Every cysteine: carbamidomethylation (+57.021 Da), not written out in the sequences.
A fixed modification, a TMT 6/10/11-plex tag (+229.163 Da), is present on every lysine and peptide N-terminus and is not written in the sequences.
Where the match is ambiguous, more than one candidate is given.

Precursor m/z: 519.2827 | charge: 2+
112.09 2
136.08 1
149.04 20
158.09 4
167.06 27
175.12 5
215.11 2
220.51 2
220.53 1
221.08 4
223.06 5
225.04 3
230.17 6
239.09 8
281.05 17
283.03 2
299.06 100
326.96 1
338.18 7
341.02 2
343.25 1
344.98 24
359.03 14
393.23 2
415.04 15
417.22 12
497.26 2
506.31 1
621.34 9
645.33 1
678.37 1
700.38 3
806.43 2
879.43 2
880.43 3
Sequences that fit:
1) YLN[+0.9840]GQGR	0.90
Error: +0.4 ppm
Intensity explained: 15%
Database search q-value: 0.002
Neutral mass: 1036.551 Da
Stretches of unproven order: none
Fragment matches:
175.12 → y1
417.22 → y4
645.33 → y6
393.23 → b1
506.31 → b2
621.34 → b3
678.37 → b4
806.43 → b5
158.09 → y1-NH3
215.11 → y2-NH3
112.09 → Imm-R-NH3
136.08 → Imm-Y
230.17 → intact tag

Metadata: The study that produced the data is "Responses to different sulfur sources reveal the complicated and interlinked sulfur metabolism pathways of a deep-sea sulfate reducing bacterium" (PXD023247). The sample material stems from Oceanidesulfovibrio marinus. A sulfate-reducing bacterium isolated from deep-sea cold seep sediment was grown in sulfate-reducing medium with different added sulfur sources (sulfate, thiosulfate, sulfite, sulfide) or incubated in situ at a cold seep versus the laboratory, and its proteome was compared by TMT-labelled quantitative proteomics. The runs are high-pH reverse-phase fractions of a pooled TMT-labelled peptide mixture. Conditions of this sample: run type: fraction series; strain: CS1; material: cells. Protein digestion was performed with trypsin. Acquisition: HCD on Q Exactive Plus.